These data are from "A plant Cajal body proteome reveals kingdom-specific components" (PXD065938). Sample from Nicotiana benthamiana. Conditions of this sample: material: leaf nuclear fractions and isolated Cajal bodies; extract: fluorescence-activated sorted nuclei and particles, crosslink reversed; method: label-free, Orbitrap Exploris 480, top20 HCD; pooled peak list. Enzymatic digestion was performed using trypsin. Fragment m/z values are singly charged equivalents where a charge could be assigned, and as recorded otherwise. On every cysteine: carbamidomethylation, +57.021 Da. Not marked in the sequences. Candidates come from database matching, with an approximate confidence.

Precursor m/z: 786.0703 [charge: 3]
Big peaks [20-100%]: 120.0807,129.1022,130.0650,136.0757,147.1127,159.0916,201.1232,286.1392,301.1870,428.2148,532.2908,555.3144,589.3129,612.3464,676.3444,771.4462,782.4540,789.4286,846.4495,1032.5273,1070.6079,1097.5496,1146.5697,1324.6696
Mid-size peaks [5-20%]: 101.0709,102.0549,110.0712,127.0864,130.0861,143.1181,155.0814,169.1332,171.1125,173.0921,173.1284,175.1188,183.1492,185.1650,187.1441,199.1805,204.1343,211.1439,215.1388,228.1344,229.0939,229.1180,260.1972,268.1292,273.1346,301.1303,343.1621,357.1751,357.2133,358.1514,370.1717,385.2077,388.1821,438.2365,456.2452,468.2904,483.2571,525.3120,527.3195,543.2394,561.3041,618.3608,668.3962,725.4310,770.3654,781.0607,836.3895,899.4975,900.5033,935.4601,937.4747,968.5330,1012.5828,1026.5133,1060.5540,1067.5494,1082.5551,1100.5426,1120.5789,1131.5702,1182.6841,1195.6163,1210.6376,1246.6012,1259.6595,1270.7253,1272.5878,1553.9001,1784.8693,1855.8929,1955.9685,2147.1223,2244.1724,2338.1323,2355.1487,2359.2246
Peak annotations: 175.1188: y1, 532.2908: y4, 589.3129: y5, 676.3444: y6, 789.4286: y7, 846.4495: y8, 1032.5273: y9, 1146.5697: y10, 1259.6595: y11, 229.1180: b2, 286.1392: b3, 385.2077: b4, 555.3144: b6, 668.3962: b7, 1026.5133: b11, 1097.5496: b12, 1210.6376: b13, 1324.6696: b14, 468.2904: y4-CH4SO, 525.3120: y5-CH4SO, 612.3464: y6-CH4SO, 725.4310: y7-CH4SO, 782.4540: y8-CH4SO, 968.5330: y9-CH4SO, 836.3895: y16-NH3(2+), 1784.8693: y17-NH3, 268.1292: b3-H2O, 201.1232: a2, 357.2133: a4, 527.3195: a6, 127.0864: int(GP-CO), 143.1181: int(GI-CO), 155.0814: int(GP), 171.1125: int(GI), 228.1344: int(LN), 273.1346: int(NW-CO), 301.1303: int(NW), 343.1621: int(EGVG), 358.1514: int(NWG), 428.2148: int(EALN), 102.0549: Imm-E, 159.0916: Imm-W
Rank 1: VEGVGIIGGDEALNWGLSGPM(+15.99)LR (0.99)
Mods: oxidation on M21; Chemical formula: C103H166N28O33S; Calculated monoisotopic mass: 2355.1893 Da; Precursor mass error: -0.1 ppm; Share of listed intensity explained: 55%; Cleavages seen: 15 of 22; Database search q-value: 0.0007; Source protein: NAD(P)H-quinone oxidoreductase subunit H, chloroplastic (ndhH, Q3C1P8); Position in protein: 203-225; Neutral mass: 2355.189 Da